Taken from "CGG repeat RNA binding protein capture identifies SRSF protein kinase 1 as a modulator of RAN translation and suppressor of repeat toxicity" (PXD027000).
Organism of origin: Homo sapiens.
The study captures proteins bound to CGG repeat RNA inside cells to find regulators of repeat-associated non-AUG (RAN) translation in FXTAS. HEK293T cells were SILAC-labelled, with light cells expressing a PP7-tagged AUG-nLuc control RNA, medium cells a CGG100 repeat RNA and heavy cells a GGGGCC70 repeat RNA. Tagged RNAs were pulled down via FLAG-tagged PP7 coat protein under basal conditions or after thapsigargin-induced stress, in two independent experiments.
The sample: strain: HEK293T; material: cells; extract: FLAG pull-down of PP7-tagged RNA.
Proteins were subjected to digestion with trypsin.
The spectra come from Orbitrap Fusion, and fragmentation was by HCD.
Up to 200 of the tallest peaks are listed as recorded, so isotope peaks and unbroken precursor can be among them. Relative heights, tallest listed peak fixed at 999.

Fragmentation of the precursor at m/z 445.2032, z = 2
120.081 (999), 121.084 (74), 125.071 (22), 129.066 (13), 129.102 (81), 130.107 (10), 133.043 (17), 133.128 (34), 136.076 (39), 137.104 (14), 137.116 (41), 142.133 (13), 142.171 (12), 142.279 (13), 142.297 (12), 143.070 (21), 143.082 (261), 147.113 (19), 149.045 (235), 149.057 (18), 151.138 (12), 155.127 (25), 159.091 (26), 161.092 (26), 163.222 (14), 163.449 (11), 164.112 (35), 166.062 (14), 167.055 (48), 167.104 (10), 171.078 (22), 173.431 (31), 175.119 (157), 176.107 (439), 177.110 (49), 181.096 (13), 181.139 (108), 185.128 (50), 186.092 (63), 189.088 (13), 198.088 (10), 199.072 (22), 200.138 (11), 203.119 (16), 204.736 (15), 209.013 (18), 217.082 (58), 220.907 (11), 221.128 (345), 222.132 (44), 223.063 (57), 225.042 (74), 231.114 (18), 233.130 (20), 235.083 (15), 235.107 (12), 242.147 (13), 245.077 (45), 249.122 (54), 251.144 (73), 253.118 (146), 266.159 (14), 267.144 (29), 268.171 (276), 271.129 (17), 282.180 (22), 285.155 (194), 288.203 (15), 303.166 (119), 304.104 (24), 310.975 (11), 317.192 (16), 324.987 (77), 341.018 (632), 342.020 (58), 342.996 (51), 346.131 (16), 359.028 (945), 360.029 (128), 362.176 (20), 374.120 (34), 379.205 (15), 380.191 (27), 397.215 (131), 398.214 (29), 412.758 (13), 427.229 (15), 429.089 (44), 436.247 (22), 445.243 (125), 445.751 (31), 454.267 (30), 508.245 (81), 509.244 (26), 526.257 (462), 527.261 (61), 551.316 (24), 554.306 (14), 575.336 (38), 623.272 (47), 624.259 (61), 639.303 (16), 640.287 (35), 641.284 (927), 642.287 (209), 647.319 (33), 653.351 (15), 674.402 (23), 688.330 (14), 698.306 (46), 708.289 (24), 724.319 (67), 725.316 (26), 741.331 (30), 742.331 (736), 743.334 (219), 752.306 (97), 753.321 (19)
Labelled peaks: 120.081 immonium F, 121.084 immonium F M+1, 164.112 y1-17, 181.139 y1, 189.088 int. TD-28, 199.072 int. TD-18, 217.082 int. TD, 221.128 a2, 222.132 a2 M+1, 231.114 b2-18, 245.077 int. DE, 249.122 b2, 251.144 y2-17, 268.171 y2, 374.120 int. DEE, 379.205 y3-18, 380.191 y3-17, 397.215 y3, 398.214 y3 M+1, 508.245 y4-18, 509.244 y4-18 M+1, 526.257 y4, 527.261 y4 M+1, 623.272 y5-18, 624.259 y5-17, 641.284 y5, 642.287 y5 M+1, 724.319 y6-18, 725.316 y6-18 M+1, 742.331 y6, 743.334 y6 M+1
Assignment: FTDEESR[Label:13C(6)]
Confidence: almost certain, 99%
Could also be: nothing close
PTMs: a heavy SILAC label on R7
Elemental formula: C30[13C]6H54N10O16
Mass error: -0.2 ppm
Matched intensity: 50%
Bond coverage: 6 of 6
Residues whose order the peaks leave open: none